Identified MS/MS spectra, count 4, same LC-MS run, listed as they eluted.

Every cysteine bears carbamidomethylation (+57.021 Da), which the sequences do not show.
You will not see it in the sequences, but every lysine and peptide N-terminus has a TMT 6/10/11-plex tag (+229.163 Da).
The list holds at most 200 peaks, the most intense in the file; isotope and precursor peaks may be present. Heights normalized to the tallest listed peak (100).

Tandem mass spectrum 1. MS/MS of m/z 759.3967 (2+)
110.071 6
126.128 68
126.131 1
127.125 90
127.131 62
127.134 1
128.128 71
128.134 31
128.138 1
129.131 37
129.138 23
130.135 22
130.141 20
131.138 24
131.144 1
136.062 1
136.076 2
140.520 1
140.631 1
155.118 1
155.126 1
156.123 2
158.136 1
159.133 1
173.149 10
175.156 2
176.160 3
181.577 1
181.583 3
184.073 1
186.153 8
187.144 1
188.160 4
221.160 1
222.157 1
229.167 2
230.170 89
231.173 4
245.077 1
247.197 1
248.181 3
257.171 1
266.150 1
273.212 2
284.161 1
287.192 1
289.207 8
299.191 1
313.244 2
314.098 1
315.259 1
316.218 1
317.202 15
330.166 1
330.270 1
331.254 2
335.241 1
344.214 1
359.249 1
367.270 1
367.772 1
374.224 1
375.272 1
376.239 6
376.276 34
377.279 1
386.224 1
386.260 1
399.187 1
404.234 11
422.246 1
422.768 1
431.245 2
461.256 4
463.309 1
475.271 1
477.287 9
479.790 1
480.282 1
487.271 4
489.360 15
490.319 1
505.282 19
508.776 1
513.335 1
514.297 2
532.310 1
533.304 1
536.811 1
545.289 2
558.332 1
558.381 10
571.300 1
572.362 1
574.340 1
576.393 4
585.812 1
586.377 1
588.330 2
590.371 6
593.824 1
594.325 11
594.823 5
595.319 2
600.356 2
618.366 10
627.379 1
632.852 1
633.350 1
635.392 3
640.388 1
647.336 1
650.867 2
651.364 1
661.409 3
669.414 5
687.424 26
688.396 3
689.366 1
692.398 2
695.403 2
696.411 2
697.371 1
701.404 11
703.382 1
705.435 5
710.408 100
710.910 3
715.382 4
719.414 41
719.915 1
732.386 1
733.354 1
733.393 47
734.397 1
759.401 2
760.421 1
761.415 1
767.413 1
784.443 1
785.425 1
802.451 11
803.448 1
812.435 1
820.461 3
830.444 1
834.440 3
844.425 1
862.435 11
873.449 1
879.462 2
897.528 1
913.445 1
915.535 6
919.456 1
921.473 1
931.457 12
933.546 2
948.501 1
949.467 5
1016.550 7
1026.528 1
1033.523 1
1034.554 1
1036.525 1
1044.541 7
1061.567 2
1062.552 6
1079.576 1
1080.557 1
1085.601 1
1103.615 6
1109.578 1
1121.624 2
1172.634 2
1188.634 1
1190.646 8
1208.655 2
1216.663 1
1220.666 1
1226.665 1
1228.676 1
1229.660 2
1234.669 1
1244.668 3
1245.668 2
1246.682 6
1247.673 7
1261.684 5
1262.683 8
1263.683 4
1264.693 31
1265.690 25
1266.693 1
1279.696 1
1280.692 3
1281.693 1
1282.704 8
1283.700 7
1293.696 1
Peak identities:
- 376.276: y1 +K
- 489.360: y2 +L
- 317.202: b1 +S
- 404.234: b2 +S
- 505.282: b3 +T
- 618.366: b4 +L
- 733.393: b5 +D
- 862.435: b6 +E
- 359.249: y1-NH3
- 558.381: y3-H3PO4
- 687.424: y4-H3PO4
- 344.214: y4-H3PO4^2+
- 802.451: y5-H3PO4
- 915.535: y6-H3PO4
- 1103.615: y8-H3PO4
- 386.224: b2-H2O
- 487.271: b3-H2O
- 600.356: b4-H2O
- 715.382: b5-H2O
- 844.425: b6-H2O
- 931.457: b7-H3PO4
- 1044.541: b8-H3PO4
- 289.207: a1
- 376.239: a2
- 477.287: a3
- 590.371: a4
- 834.440: a6
- 710.408: p-H3PO4^2+
- 759.401: p^2+
- 245.077: DE internal
- 330.166: TLD internal
- 230.170: whole tag
- 126.128: tag reporter
- 126.131: tag reporter
- 127.125: tag reporter
- 127.131: tag reporter
- 127.134: tag reporter
- 128.128: tag reporter
- 128.134: tag reporter
- 128.138: tag reporter
- 129.131: tag reporter
- 129.138: tag reporter
- 130.135: tag reporter
- 130.141: tag reporter
- 131.138: tag reporter
- 131.144: tag reporter
- 231.173: whole tag iso1
- 377.279: y1 iso1
- 710.910: p-H3PO4^2+ iso1
- 734.397: b5 iso1
- 803.448: y5-H3PO4 iso1
Sequences that fit:
  SSTLDES[+79.9663]LK | 0.99
Formula: C56[13C]8H111N12[15N]2O25P

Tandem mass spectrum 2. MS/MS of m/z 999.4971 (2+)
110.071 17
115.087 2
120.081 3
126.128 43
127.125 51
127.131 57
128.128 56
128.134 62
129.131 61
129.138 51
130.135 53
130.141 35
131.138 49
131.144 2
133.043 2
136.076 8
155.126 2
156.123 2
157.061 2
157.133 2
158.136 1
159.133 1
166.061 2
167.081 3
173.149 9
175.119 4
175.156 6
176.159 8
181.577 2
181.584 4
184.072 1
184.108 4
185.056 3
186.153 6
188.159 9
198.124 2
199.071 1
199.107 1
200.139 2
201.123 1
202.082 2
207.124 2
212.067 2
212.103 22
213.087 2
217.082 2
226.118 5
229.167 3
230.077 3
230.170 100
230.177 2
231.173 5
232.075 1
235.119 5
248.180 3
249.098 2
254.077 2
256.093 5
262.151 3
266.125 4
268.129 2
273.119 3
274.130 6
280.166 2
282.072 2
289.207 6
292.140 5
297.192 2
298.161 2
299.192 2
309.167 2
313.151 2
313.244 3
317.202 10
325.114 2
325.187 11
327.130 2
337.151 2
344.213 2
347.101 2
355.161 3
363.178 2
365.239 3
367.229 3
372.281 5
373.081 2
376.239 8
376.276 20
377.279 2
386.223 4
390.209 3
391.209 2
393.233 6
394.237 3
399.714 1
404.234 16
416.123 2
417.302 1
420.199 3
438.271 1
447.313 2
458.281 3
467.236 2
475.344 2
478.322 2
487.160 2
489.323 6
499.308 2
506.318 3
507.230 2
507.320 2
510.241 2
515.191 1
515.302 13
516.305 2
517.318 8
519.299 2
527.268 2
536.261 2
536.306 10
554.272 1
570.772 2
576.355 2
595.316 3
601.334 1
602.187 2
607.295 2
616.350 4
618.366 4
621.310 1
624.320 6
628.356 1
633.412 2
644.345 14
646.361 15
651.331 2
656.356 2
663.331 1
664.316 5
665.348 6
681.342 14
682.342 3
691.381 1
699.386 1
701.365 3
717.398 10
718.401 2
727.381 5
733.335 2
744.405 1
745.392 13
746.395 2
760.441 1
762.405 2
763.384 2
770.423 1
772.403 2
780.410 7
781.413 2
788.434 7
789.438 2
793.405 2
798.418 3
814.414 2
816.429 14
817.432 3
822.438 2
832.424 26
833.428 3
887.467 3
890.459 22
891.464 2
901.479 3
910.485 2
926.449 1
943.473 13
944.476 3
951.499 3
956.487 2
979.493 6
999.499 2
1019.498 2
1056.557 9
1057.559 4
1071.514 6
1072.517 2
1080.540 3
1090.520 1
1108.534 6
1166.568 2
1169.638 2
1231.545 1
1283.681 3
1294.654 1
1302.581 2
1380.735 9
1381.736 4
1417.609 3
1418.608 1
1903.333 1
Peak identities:
- 376.276: y1 +K
- 536.306: y2 +C
- 665.348: y3 +E
- 793.405: y4 +Q
- 890.459: y5 +P
- 1019.498: y6 +E
- 1166.568: y7 +F
- 317.202: b1 +S
- 404.234: b2 +S
- 517.318: b3 +I
- 646.361: b4 +E
- 717.398: b5 +A
- 832.424: b6 +D
- 979.493: b7 +F
- 1108.534: b8 +E
- 386.223: b2-H2O
- 499.308: b3-H2O
- 628.356: b4-H2O
- 699.386: b5-H2O
- 814.414: b6-H2O
- 1090.520: b8-H2O
- 289.207: a1
- 376.239: a2
- 489.323: a3
- 618.366: a4
- 951.499: a7
- 1080.540: a8
- 999.499: p^2+
- 337.151: EPQ-H2O internal
- 355.161: EPQ internal
- 515.191: PQEC internal
- 120.081: F immonium
- 133.043: C(cam) immonium
- 230.170: whole tag
- 126.128: tag reporter
- 127.125: tag reporter
- 127.131: tag reporter
- 128.128: tag reporter
- 128.134: tag reporter
- 129.131: tag reporter
- 129.138: tag reporter
- 130.135: tag reporter
- 130.141: tag reporter
- 131.138: tag reporter
- 131.144: tag reporter
- 231.173: whole tag iso1
- 377.279: y1 iso1
- 718.401: b5 iso1
- 833.428: b6 iso1
- 891.464: y5 iso1
Sequences that fit:
  SSIEADFEPQECK | 0.99
Formula: C80[13C]8H138N18[15N]2O30S

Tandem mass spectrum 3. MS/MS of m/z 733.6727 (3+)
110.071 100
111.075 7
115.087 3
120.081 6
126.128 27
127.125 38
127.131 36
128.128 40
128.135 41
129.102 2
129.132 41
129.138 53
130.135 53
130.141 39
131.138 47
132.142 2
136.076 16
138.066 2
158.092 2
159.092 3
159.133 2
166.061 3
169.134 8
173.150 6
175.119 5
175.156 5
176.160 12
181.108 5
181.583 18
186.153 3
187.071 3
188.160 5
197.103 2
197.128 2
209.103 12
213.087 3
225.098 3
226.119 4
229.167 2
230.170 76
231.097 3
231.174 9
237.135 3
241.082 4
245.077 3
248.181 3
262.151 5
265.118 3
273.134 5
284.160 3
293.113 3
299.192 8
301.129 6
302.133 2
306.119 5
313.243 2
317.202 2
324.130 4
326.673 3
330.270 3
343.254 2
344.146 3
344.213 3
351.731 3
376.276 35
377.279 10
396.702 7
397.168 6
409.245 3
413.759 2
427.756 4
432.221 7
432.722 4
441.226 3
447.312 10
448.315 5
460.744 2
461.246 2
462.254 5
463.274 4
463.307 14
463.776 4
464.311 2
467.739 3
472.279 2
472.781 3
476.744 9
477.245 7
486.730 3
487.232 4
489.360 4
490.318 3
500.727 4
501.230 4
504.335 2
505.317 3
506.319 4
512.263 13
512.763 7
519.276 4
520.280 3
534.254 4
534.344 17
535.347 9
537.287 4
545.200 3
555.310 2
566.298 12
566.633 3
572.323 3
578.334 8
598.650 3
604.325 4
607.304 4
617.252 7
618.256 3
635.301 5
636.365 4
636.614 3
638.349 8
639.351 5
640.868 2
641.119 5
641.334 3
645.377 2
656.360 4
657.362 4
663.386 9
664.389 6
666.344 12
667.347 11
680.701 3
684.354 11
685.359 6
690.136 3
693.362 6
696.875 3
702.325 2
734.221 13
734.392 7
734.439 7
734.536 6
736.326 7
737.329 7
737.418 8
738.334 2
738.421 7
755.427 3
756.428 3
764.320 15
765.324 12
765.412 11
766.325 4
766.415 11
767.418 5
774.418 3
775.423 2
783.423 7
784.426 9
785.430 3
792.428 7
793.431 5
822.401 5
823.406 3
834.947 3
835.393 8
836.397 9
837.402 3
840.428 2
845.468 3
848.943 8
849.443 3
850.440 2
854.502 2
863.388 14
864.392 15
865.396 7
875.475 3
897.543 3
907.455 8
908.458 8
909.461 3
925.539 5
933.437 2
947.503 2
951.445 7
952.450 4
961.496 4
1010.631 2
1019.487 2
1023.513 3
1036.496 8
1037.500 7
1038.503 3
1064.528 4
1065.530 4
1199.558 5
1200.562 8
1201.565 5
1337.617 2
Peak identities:
- 376.276: y1 +K
- 447.312: y2 +A
- 534.344: y3 +S
- 663.386: y4 +E
- 792.428: y5 +E
- 907.455: y6 +D
- 1036.496: y7 +E
- 1199.558: y8 +Y
- 397.168: b1 +S[+79.9663]
- 617.252: b3 +YG
- 764.320: b4 +F
- 863.388: b5 +V
- 500.727: b6^2+ +H
- 645.377: y4-H2O
- 774.418: y5-H2O
- 462.254: b2-H3PO4
- 519.276: b3-H3PO4
- 666.344: b4-H3PO4
- 765.412: b5-H3PO4
- 736.326: a4
- 835.393: a5
- 441.226: GFVH internal
- 545.200: HYED internal
- 110.071: H immonium
- 120.081: F immonium
- 136.076: Y immonium
- 230.170: whole tag
- 126.128: tag reporter
- 127.125: tag reporter
- 127.131: tag reporter
- 128.128: tag reporter
- 128.135: tag reporter
- 129.132: tag reporter
- 129.138: tag reporter
- 130.135: tag reporter
- 130.141: tag reporter
- 131.138: tag reporter
- 111.075: H immonium iso1
- 132.142: tag reporter iso1
- 231.174: whole tag iso1
- 377.279: y1 iso1
- 448.315: y2 iso1
- 501.230: b6^2+ iso1
- 535.347: y3 iso1
- 618.256: b3 iso1
- 664.389: y4 iso1
- 667.347: b4-H3PO4 iso1
- 737.329: a4 iso1
- 738.334: a4 iso2
- 765.324: b4 iso1
- 766.325: b4 iso2
- 775.423: y5-H2O iso1
- 793.431: y5 iso1
- 864.392: b5 iso1
- 865.396: b5 iso2
- 908.458: y6 iso1
- 909.461: y6 iso2
- 1037.500: y7 iso1
- 1038.503: y7 iso2
Sequences that fit:
  S[+79.9663]YGFVHYEDEESAK | 0.99
Formula: C90[13C]8H142N19[15N]2O34P

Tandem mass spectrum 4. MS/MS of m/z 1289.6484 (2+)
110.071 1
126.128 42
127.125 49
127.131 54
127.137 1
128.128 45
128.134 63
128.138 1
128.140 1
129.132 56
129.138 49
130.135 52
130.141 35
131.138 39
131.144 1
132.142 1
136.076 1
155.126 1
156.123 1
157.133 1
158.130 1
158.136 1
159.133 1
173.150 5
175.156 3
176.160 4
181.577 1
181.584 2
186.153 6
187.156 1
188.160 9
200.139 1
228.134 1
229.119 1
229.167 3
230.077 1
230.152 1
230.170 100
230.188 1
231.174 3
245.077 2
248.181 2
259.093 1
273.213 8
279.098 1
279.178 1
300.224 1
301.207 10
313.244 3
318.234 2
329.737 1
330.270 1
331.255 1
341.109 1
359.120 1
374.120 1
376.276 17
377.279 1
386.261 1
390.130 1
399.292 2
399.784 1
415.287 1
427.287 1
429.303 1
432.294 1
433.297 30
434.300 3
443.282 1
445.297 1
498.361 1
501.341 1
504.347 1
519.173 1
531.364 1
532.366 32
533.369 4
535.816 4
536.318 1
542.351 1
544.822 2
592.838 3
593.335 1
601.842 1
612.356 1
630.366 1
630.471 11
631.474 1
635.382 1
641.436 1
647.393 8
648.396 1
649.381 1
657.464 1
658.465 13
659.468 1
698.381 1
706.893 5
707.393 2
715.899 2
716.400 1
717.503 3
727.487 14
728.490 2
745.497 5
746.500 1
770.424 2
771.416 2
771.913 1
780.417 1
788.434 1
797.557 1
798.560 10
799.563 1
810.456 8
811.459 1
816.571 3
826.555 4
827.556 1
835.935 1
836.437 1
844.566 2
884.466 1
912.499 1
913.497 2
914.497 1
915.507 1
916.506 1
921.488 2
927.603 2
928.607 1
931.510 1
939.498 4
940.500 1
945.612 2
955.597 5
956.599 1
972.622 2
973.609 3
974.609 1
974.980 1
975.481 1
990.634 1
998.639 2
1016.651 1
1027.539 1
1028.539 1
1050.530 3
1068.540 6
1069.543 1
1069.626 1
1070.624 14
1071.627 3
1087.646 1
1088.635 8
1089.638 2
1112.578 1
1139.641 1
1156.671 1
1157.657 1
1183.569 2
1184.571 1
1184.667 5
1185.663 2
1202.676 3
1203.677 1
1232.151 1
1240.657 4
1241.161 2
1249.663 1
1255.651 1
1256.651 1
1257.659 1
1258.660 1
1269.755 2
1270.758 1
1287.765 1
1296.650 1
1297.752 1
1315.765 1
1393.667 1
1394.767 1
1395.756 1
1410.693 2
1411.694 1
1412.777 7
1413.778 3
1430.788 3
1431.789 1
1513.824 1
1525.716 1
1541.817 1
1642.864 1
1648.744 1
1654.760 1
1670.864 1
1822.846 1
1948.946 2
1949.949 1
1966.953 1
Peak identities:
- 376.276: y1 +K
- 433.297: y2 +G
- 532.366: y3 +V
- 647.393: y4 +D
- 810.456: y5 +Y
- 939.498: y6 +E
- 1068.540: y7 +E
- 1183.569: y8 +D
- 1296.650: y9 +L
- 1410.693: y10 +N
- 1525.716: y11 +D
- 1654.760: y12 +E
- 301.207: b1 +A
- 658.465: b2 +K
- 415.287: y2-H2O
- 630.366: y4-NH3
- 921.488: y6-H2O
- 1050.530: y7-H2O
- 1393.667: y10-NH3
- 1822.846: y14-H3PO4
- 641.436: b2-NH3
- 727.487: b3-H3PO4
- 826.555: b4-H3PO4
- 955.597: b5-H3PO4
- 1070.624: b6-H3PO4
- 1184.667: b7-H3PO4
- 1297.752: b8-H3PO4
- 649.381: b8-H3PO4^2+
- 1412.777: b9-H3PO4
- 706.893: b9-H3PO4^2+
- 1541.817: b10-H3PO4
- 771.416: b10-H3PO4^2+
- 1670.864: b11-H3PO4
- 835.935: b11-H3PO4^2+
- 1948.946: b13-H3PO4
- 974.980: b13-H3PO4^2+
- 273.213: a1
- 630.471: a2
- 1240.657: p-H3PO4^2+
- 200.139: NL-CO internal
- 228.134: NL internal
- 229.119: VE internal
- 230.077: DN internal
- 245.077: ED internal
- 259.093: EE internal
- 279.098: YD internal
- 341.109: EDN-H2O internal
- 359.120: EDN internal
- 374.120: DEE internal
- 136.076: Y immonium
- 230.170: whole tag
- 126.128: tag reporter
- 127.125: tag reporter
- 127.131: tag reporter
- 127.137: tag reporter
- 128.128: tag reporter
- 128.134: tag reporter
- 128.138: tag reporter
- 128.140: tag reporter
- 129.132: tag reporter
- 129.138: tag reporter
- 130.135: tag reporter
- 130.141: tag reporter
- 131.138: tag reporter
- 131.144: tag reporter
- 132.142: tag reporter iso1
- 231.174: whole tag iso1
- 377.279: y1 iso1
- 434.300: y2 iso1
- 533.369: y3 iso1
- 631.474: a2 iso1
- 648.396: y4 iso1
- 659.468: b2 iso1
- 707.393: b9-H3PO4^2+ iso1
- 728.490: b3-H3PO4 iso1
- 771.913: b10-H3PO4^2+ iso1
- 811.459: y5 iso1
- 827.556: b4-H3PO4 iso1
- 836.437: b11-H3PO4^2+ iso1
- 940.500: y6 iso1
- 956.599: b5-H3PO4 iso1
- 975.481: b13-H3PO4^2+ iso1
- 1069.543: y7 iso1
- 1071.627: b6-H3PO4 iso1
- 1184.571: y8 iso1
- 1185.663: b7-H3PO4 iso1
- 1241.161: p-H3PO4^2+ iso1
- 1411.694: y10 iso1
- 1413.778: b9-H3PO4 iso1
- 1949.949: b13-H3PO4 iso1
Sequences that fit:
  AKS[+79.9663]VEDNLDEEYDVGK | 0.99
Formula: C100[13C]12H180N22[15N]3O41P

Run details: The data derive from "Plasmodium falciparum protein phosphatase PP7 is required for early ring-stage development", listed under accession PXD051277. The sample was prepared from Plasmodium falciparum 3D7. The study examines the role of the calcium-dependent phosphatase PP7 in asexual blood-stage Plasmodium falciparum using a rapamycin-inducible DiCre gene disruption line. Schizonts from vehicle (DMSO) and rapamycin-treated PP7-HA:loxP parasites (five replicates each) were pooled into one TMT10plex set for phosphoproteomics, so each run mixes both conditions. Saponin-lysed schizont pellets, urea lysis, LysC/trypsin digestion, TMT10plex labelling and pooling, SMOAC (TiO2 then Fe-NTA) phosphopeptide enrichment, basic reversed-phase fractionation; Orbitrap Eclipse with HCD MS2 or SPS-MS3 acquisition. Digestion of the proteins employed trypsin. Acquisition details: instrument Orbitrap Eclipse, fragmentation HCD.